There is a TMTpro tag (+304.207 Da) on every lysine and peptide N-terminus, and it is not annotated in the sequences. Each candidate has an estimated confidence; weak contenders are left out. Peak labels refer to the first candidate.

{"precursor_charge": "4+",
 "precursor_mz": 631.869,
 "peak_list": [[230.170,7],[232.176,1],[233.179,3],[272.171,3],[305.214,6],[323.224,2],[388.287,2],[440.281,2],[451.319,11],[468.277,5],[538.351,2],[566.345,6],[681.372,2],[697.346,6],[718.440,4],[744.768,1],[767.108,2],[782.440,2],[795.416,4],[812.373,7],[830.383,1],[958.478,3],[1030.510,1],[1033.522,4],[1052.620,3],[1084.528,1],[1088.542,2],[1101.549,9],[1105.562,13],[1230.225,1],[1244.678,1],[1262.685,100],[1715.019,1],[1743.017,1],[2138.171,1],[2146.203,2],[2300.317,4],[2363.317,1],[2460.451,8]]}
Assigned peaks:
y1 +K	451.319
y2 +S	538.351
y4 +PM[Oxidation]	782.440
b4	1052.620
b8	1743.017
y4-64	718.440
a8	1715.019
intact tag	305.214
Proposed peptide: AKEDSGNKPM[Oxidation]SK
Estimated confidence: good
Modifications: oxidation on M10; Formula: C84[13C]28H190N20[15N]8O33S; Bonds covered: 4 of 11; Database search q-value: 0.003; From protein: Survival of motor neuron-related-splicing factor 30 (Smndc1, Q8BGT7); Protein positions: 131-142; Measured neutral mass: 2523.447 Da

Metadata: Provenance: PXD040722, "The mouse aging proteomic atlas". organism=Mus musculus. Sample conditions: strain: C57BL/6J; genotype: wild type; mixed in run: ages 6, 15, 24 and 30 months. Digested with trypsin. The spectra were recorded on Orbitrap Fusion Lumos.